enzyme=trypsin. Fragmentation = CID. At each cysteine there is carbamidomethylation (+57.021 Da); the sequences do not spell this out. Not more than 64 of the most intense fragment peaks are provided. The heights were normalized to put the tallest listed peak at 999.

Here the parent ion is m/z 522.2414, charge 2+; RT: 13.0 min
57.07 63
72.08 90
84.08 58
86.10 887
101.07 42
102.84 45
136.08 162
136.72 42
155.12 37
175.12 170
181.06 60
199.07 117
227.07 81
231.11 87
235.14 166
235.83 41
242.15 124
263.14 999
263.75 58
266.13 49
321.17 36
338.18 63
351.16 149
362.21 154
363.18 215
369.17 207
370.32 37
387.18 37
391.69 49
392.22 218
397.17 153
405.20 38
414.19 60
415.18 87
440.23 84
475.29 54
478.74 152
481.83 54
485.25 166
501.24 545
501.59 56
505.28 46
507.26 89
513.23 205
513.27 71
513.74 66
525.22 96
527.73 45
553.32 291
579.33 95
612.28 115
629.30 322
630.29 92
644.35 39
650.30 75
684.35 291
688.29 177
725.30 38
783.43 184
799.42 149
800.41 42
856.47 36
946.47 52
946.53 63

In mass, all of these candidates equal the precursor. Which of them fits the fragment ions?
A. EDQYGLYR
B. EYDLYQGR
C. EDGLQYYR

C
b and y ions matched in the spectrum: 3 for A, 1 for B and 6 for C.

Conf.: high, 99%
Ion assignments:
  86.10 imm. L/I
  501.24 y3
  629.30 y4
  363.18 y5-17^2+
  513.23 parent-18^2+
  688.29 b6-18
  175.12 y1
  136.08 imm. Y
  397.17 b4-18
  799.42 y6
  242.15 internal-LQ
  612.28 y4-17
  525.22 b5-18
  415.18 b4
  227.07 b2-18
  338.18 y2
  414.19 internal-DGLQ
  391.69 y6-17^2+
  101.07 imm. Q
  387.18 a4